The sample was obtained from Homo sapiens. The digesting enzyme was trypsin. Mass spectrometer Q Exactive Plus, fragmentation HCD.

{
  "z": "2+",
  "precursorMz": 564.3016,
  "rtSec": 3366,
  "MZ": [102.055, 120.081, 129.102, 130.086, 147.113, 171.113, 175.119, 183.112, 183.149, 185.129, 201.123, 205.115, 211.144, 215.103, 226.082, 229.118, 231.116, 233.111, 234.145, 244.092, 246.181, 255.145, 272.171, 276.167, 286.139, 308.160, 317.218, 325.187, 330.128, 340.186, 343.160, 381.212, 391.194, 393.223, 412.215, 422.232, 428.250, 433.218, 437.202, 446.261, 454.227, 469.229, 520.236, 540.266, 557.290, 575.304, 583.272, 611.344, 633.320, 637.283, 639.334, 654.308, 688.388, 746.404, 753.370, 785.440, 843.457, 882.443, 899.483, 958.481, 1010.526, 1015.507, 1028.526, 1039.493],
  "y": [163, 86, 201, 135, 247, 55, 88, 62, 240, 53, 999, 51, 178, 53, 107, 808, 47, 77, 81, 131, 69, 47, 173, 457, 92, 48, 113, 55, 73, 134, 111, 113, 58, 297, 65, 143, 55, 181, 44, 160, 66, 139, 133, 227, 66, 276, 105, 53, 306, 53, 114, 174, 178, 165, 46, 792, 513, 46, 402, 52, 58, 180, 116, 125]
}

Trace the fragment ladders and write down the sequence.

The neutral mass of the precursor (m/z 564.3016, 2+) is 1126.589 Da.

y series | from C-terminus | start H2O + H+ (19.018):
y1 147.113: +128.095 = K
y2 246.181: +99.068 = V
y3 317.218: +71.037 = A
y4 446.261: +129.043 = E
y5 575.304: +129.043 = E
y6 688.388: +113.084 = L/I
y7 785.440: +97.052 = P
y8 899.483: +114.043 = N
y9 1028.526: +129.043 = E
Last y -> MH+ (whole peptide): 99.07 = V

From the N-terminus, the b series, with one proton (1.007) as its origin:
b2 229.118: +228.111 = maybe D + L/I, or E + V, or M + P; order not shown
b3 343.160: +114.042 = N

Peptide match VENPLEEAVK; calc. mass 1126.587 Da. These steps cannot tell L from I.

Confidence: very high, 99%
Labelled peaks: imm. E at 102.06; y1-H2O at 129.10; y1-NH3 at 130.09; y1 at 147.11; int. PL-CO at 183.15; a2 at 201.12; int. PL at 211.14; int. EN-H2O at 226.08; b2 at 229.12; int. EN at 244.09; y2 at 246.18; y3 at 317.22; int. NPL at 325.19; int. EEA at 330.13; int. PLE at 340.19; b3 at 343.16; y7++ at 393.22; y4-H2O at 428.25; y4 at 446.26; int. ENPL at 454.23; int. PLEE at 469.23; int. PLEEA at 540.27; y5-H2O at 557.29; y5 at 575.30; int. PLEEAV at 639.33; y6 at 688.39; y7 at 785.44; y8 at 899.48; y9 at 1028.53
Probable co-eluting peptide: IGDPLLEDTR (2+), giving b2 at 171.11; y1 at 175.12; y2 at 276.17; b3 at 286.14; y3 at 391.19; y4 at 520.24; y5 at 633.32; y6 at 746.40; y7 at 843.46; y8 at 958.48; y9 at 1015.51